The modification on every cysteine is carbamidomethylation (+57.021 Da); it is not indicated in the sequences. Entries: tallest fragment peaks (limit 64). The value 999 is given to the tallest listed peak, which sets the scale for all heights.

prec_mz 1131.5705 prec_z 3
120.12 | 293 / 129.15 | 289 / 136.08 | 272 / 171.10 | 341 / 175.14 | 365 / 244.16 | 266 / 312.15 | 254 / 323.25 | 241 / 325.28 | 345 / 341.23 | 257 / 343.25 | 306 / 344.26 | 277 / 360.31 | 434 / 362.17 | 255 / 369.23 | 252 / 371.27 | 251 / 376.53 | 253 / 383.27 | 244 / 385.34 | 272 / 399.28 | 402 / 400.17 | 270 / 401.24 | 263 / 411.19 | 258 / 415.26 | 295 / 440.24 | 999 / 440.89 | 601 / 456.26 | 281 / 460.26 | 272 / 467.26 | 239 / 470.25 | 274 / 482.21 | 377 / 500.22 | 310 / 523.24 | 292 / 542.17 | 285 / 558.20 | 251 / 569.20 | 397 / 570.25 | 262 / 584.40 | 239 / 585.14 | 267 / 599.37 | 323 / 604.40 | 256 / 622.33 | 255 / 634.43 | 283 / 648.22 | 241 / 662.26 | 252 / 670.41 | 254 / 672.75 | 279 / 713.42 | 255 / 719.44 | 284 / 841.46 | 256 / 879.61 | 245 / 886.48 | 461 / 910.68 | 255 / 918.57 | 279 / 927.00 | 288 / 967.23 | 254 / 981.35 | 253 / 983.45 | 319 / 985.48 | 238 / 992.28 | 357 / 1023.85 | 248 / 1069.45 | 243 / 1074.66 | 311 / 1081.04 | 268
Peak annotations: y(7) 886.48 | b(4) 399.28 | b(6) 569.20 | b(2) 171.10 | b(21)-H2O^2 1074.66 | y(1)-H2O 129.15 | b(5) 456.26 | imm(Y) 136.08 | y(3) 362.17 | y(5) 622.33 | a(7) 670.41 | a(4) 371.27
Best candidate: AVVEGLEGSLNIPVSDAINWTNNITYM[Oxidation]LQSK (strong, 90%)
Calculated monoisotopic mass: 3391.6970 Da | Precursor error: -2.2 ppm | Share of listed intensity explained: 20% | Bonds covered: 7 of 30 | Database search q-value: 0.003 | Precursor neutral mass: 3391.690 Da

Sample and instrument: Digestion protease: trypsin. Mass spectrometer: Orbitrap Fusion Lumos. Fragment m/z values are accurate only to about 0.5.